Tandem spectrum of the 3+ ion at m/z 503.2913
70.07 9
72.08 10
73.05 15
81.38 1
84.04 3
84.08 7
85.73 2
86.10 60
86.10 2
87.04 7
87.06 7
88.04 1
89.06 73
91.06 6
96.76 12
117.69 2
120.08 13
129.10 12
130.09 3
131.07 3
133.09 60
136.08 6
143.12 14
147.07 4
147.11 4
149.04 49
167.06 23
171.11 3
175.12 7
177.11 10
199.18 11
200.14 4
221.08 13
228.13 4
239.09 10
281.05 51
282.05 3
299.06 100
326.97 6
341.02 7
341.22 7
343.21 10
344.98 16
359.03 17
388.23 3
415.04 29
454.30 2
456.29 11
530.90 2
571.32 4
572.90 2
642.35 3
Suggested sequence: LINIINNAADIPAR (0.99)
Elemental formula: C66H114N20O20
Explained intensity: 18%
Bond coverage: 7 of 13
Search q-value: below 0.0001
Protein match: Hydroxymethylglutaryl-CoA synthase (TRIADDRAFT_27878, B3S1Q3)
Measured neutral mass: 1506.852 Da
Residues whose order the peaks leave open: L1-N3, I5-A8, P12-A13
Matched peaks:
m/z 70.07: P immonium
m/z 86.10: L/I immonium
m/z 87.06: N immonium
m/z 88.04: D immonium
m/z 175.12: y_1
m/z 199.18: a_2
m/z 341.22: b_3
m/z 343.21: y_3
m/z 454.30: b_4
m/z 456.29: y_4
m/z 571.32: y_5
m/z 642.35: y_6

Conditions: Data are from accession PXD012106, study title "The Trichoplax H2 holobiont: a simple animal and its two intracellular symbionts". The sample originates from Trichoplax sp. H2. Sample conditions: material: whole animals. Proteins were proteolysed with trypsin. Run on Q Exactive, fragmented with HCD.